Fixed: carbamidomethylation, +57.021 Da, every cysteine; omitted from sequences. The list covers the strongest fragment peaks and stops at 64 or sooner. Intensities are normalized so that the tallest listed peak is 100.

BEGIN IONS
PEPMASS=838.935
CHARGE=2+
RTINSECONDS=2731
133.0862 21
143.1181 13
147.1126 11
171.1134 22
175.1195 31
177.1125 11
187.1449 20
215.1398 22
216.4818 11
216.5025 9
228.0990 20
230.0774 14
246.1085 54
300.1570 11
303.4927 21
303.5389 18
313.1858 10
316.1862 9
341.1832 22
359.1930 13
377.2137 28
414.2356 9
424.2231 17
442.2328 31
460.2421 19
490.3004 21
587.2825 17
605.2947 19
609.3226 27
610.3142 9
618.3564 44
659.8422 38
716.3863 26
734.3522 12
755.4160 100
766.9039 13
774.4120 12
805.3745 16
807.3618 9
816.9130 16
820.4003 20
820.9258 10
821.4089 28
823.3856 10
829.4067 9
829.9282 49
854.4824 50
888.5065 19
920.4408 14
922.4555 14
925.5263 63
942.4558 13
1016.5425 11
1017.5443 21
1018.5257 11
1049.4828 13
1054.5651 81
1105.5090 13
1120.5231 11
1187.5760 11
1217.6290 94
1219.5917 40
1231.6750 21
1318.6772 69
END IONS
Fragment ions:
175.1195	y1 +R
377.2137	y3 +TT
490.3004	y4 +L
618.3564	y5 +Q
755.4160	y6 +H
854.4824	y7 +V
925.5263	y8 +A
1054.5651	y9 +E
1217.6290	y10 +Y
609.3226	y10 2+
1318.6772	y11 +T
659.8422	y11 2+
716.3863	y12 2+ +L
766.9039	y13 2+ +T
246.1085	b3 +SGT
359.1930	b4 +L
460.2421	b5 +T
823.3856	b8 +YEA
922.4555	b9 +V
1187.5760	b11 +HQ
228.0990	b3-H2O
341.1832	b4-H2O
442.2328	b5-H2O
605.2947	b6-H2O
805.3745	b8-H2O
829.9282	p-H2O 2+
143.1181	internal AV-CO
171.1134	internal AV
187.1449	internal TL-CO
215.1398	internal TL
300.1570	internal EAV
316.1862	internal TLT
Potential peptides:
#1 SGTLTYEAVHQLTTR (prob. 0.99)
Formula: C72H117N21O25
Calculated mass: 1675.8529 Da
Explained intensity: 69%
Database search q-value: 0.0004
Observed mass: 1675.855 Da

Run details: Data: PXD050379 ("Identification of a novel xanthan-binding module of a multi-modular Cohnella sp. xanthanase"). The biological source of the sample is Cohnella sp. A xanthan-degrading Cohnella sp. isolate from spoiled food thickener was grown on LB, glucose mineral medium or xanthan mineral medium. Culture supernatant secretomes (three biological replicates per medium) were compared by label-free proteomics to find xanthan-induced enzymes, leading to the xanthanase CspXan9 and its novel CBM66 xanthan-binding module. Sample conditions: strain: 56 VKM B-36720; genome: JAZDQE000000000; material: culture supernatant (secretome); extract: in-gel tryptic digest. Enzymatic digestion was performed using trypsin. Recorded with HCD fragmentation (instrument: Q Exactive HF).